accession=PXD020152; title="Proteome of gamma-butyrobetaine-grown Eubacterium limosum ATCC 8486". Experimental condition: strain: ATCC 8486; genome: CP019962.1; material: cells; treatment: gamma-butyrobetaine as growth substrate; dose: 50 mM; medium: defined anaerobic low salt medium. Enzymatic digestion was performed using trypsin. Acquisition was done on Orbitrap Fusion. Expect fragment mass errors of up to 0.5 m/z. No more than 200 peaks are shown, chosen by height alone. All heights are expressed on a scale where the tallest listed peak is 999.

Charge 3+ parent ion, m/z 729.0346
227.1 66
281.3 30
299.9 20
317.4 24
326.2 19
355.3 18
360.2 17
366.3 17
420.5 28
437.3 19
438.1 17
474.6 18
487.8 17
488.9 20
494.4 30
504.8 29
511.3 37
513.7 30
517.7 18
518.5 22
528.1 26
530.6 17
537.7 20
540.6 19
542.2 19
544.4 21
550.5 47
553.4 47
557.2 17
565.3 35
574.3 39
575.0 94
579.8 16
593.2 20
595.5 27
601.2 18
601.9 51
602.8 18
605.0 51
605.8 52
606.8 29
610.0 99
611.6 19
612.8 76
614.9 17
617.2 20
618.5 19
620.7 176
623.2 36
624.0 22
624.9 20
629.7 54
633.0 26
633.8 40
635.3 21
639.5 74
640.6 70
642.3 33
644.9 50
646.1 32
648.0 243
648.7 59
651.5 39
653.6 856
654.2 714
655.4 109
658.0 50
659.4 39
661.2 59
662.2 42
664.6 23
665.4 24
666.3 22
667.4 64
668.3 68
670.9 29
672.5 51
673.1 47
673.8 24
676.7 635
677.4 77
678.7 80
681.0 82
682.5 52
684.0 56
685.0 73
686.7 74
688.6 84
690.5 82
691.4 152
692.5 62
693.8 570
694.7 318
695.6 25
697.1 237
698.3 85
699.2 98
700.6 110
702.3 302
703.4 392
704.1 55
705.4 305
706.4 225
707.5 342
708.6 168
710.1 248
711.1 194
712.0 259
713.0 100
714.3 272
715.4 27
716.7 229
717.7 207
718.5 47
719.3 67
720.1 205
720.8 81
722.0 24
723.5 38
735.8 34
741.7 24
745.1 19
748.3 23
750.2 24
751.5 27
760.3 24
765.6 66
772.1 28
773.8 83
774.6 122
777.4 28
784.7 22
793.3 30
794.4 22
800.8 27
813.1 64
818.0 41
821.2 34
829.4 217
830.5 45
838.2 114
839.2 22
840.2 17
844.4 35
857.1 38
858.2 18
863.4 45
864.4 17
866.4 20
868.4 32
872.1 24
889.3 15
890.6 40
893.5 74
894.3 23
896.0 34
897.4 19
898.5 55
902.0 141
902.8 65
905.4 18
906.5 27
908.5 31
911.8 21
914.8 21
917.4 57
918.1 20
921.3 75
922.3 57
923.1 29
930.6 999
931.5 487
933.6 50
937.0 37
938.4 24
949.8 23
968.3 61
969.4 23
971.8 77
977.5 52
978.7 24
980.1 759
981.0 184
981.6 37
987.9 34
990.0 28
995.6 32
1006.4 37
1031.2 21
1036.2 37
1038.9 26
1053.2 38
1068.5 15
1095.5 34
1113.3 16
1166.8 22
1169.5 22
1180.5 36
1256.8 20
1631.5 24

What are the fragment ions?
ion	m/z
b2	227.1
b5	511.3
y11 2+	610.0
y17 3+	620.7
b6	639.5
y18 3+	653.6
y19 3+	691.4
b13 2+	697.1
y13 2+	710.1
y14 2+	773.8
y15-NH3 2+ or y15-H2O 2+	829.4
y15 2+ or b16-NH3 2+	838.2
y16 2+	902.0
y17 2+ or y8	930.6
y18 2+	980.1

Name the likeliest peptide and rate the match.
* LLVGQQQSIAGC[Carbamidomethyl]HSVIM[Oxidation]DGR (0.98)

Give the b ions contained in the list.
b2, b5, b6 and b13.

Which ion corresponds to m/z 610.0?
m/z 610.0 corresponds to y11 2+, i.e. the last 11 residues (AGCHSVIMDGR), charge 2+.

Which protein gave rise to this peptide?
Cytidylate kinase (cmk, A0AAC9W4U7), residues 103 to 122.

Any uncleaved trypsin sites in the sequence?
No, none.